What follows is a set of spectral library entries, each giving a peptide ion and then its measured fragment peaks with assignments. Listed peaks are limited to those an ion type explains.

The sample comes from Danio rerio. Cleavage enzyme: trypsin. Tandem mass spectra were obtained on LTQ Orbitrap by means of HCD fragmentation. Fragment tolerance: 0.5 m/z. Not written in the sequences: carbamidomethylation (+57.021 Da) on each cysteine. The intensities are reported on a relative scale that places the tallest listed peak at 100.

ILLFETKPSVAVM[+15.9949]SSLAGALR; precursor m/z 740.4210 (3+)
{175.21, 34} [y1],{199.23, 100} [a2],{227.23, 75} [b2],{340.24, 50} [b3],{341.13, 92} [y3-H2O],{487.33, 44} [y5 or b4],{600.46, 34} [y6 or b11^2+],{687.40, 47} [y7],{723.31, 46} [b13^2+],{774.54, 73} [y8],
{775.54, 40} [y8 M+1],{921.55, 37} [y9],{940.70, 43} [y18^2+],{997.44, 61} [y19^2+]
ID confidence: almost certain, 98%

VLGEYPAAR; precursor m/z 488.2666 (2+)
{136.13, 5} [immonium Y],{175.15, 7} [y1],{185.14, 51} [a2],{213.18, 18} [b2],{229.16, 6} [y2-NH3],{246.12, 5} [y2],{270.23, 5} [b3],{300.25, 6} [y3-NH3],{317.28, 2} [y3],{397.17, 5} [y4-NH3],
{399.25, 2} [b4],{414.21, 19} [y4],{560.28, 1} [y5-NH3],{577.30, 20} [y5],{578.20, 7} [y5 M+1],{706.35, 9} [y6],{707.26, 3} [y6 M+1],{763.33, 100} [y7],{764.35, 39} [y7 M+1],{876.36, 13} [y8],
{877.38, 6} [y8 M+1]
ID confidence: almost certain, 99%